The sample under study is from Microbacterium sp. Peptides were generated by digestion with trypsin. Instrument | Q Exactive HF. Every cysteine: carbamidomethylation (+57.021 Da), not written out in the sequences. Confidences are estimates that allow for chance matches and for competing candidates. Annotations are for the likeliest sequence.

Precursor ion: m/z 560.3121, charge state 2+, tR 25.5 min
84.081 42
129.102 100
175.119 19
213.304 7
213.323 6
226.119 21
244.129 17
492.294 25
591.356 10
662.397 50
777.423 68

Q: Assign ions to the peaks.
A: 84.081 (imm(K-NH3)), 175.119 (y1), 244.129 (DK internal), 492.294 (y4), 591.356 (y5), 662.397 (y6), 777.423 (y7)

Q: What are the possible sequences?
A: VDKDAVAFVR, probability 0.99

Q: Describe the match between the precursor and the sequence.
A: Error in ppm: +1.1 (calculated m/z 560.3115).

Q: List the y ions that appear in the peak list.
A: y1, y4, y5, y6 and y7.

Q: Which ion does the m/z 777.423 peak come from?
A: The peak at m/z 777.423 belongs to y7, i.e. the last 7 residues (DAVAFVR), charge 1+.

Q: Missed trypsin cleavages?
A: 1 missed: after K3.